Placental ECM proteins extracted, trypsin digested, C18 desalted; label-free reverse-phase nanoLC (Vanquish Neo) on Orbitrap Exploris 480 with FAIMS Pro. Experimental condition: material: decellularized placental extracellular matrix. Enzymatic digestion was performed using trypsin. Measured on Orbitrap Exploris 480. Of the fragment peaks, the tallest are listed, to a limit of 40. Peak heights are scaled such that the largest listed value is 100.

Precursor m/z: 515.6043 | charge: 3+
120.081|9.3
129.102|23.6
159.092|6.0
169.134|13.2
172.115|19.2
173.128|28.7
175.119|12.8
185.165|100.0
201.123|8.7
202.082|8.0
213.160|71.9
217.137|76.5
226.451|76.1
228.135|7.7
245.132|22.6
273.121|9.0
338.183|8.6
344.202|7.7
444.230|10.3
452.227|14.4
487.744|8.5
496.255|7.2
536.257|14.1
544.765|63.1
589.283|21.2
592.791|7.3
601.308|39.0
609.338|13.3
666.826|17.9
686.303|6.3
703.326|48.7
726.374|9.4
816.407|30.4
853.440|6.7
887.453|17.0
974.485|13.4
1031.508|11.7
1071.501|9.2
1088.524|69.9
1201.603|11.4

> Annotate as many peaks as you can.
175.119,y1 +R
338.183,y2 +Y
452.227,y3 +N
589.283,y4 +H
703.326,y5 +N
816.407,y6 +L
887.453,y7 +A
444.230,y7^2+
974.485,y8 +S
487.744,y8^2+
1031.508,y9 +G
1088.524,y10 +G
544.765,y10^2+
1201.603,y11 +L
601.308,y11^2+
666.826,y12^2+ +M
213.160,b2 +VL
344.202,b3 +M
686.303,y5-NH3
1071.501,y10-NH3
536.257,y10-NH3^2+
592.791,y11-NH3^2+
185.165,a2
202.082,internal GGS
217.137,internal LM-CO
228.135,internal LN
245.132,internal LM
273.121,internal GGSA

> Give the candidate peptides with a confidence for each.
VLMLGGSALNHNYR [0.99]

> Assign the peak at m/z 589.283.
That peak, m/z 589.283, is y4: the last 4 residues (HNYR), charge 1+.

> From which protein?
Pappalysin-1 (PAPPA, Q13219), residues 237 to 250.

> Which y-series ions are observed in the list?
y1, y2, y3, y4, y5, y6, y7, y8, y9, y10, y11 and y12.

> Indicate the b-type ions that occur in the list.
b2 and b3.